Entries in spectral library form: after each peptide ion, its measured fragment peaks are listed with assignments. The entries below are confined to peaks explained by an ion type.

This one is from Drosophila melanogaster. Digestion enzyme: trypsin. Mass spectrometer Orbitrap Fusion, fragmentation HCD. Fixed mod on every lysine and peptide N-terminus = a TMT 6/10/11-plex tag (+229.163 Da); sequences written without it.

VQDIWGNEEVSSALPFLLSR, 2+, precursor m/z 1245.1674
• 158.092 : 2 [y1-NH3]
• 175.119 : 13 [y1]
• 217.133 : 6 [internal PF-CO]
• 230.170 : 51 [intact tag]
• 244.092 : 3 [internal QD]
• 245.128 : 9 [internal PF]
• 301.243 : 20 [a1]
• 329.238 : 26 [b1]
• 357.176 : 2 [internal QDI]
• 358.211 : 12 [y3-NH3]
• 373.134 : 2 [internal NEE]
• 375.234 : 4 [y3]
• 429.301 : 2 [a2]
• 457.296 : 14 [b2]
• 471.295 : 5 [y4-NH3]
• 488.318 : 2 [y4]
• 555.297 : 1 [b3-NH3]
• 572.323 : 100 [b3]
• 657.412 : 5 [a4]
• 685.407 : 31 [b4]
• 715.412 : 6 [y6-NH3]
• 732.439 : 18 [y6]
• 843.490 : 2 [a5]
• 845.521 : 5 [y7]
• 871.485 : 15 [b5]
• 916.559 : 4 [y8]
• 928.507 : 6 [b6]
• 1003.591 : 5 [y9]
• 1042.545 : 4 [b7]
• 1090.618 : 8 [y10]
• 1171.589 : 4 [b8]
• 1189.689 : 7 [y11]
• 1190.694 : 7 [y11 13C]
• 1236.651 : 4 [p-NH3^2]
• 1300.635 : 8 [b9]
• 1318.731 : 7 [y12]
• 1399.698 : 4 [b10]
• 1400.700 : 4 [b10 13C]
• 1447.776 : 2 [y13]
• 1544.791 : 2 [y14-NH3]
• 1561.813 : 2 [y14]
• 1618.841 : 9 [y15]
• 1804.923 : 7 [y16]
• 1805.919 : 13 [y16 13C]
• 1917.998 : 3 [y17]
• 1919.001 : 7 [y17 13C]
Estimated probability: 0.99

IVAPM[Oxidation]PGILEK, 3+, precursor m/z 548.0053
• 143.118 : 1 [internal VA-CO]
• 155.081 : 13 [internal PG]
• 171.113 : 2 [internal VA]
• 230.170 : 13 [intact tag]
• 245.095 : 8 [internal PM[Oxidation]]
• 268.165 : 8 [internal VAP]
• 315.259 : 4 [a1]
• 343.254 : 9 [b1]
• 376.275 : 25 [y1]
• 381.249 : 1 [internal PGIL]
• 399.169 : 2 [internal PM[Oxidation]PG]
• 414.327 : 3 [a2]
• 442.322 : 20 [b2]
• 443.283 : 4 [y6^2]
• 485.364 : 3 [a3]
• 487.307 : 4 [y2-H2O]
• 505.318 : 34 [y2]
• 513.359 : 100 [b3]
• 526.672 : 5 [p-CH4SO^3]
• 610.412 : 5 [b4]
• 618.402 : 51 [y3]
• 693.449 : 13 [b5-CH4SO]
• 731.486 : 10 [y4]
• 757.447 : 32 [b5]
• 788.507 : 10 [y5]
• 847.523 : 3 [b7-CH4SO]
• 867.550 : 1 [y6-H2O]
• 885.560 : 24 [y6]
• 911.522 : 3 [b7]
Estimated probability: 0.99

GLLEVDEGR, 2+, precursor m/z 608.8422
• 158.092 : 20 [y1-NH3]
• 175.119 : 32 [y1]
• 215.103 : 3 [internal VD]
• 215.114 : 11 [y2-NH3]
• 230.170 : 38 [intact tag]
• 232.140 : 55 [y2]
• 243.134 : 3 [internal LE]
• 245.077 : 5 [internal DE]
• 259.196 : 5 [a1]
• 287.191 : 19 [b1]
• 302.098 : 2 [internal DEG]
• 343.172 : 6 [y3-H2O]
• 344.156 : 4 [y3-NH3]
• 361.183 : 100 [y3]
• 372.280 : 17 [a2]
• 400.275 : 32 [b2]
• 459.183 : 5 [y4-NH3]
• 476.210 : 6 [y4]
• 485.364 : 7 [a3]
• 513.359 : 30 [b3]
• 575.278 : 17 [y5]
• 599.835 : 3 [p-H2O^2]
• 614.407 : 10 [a4]
• 642.402 : 69 [b4]
• 704.320 : 8 [y6]
• 713.476 : 5 [a5]
• 741.471 : 15 [b5]
• 817.405 : 12 [y7]
• 856.498 : 75 [b6]
• 930.489 : 6 [y8]
• 957.545 : 6 [a7]
• 985.540 : 14 [b7]
Estimated probability: 0.99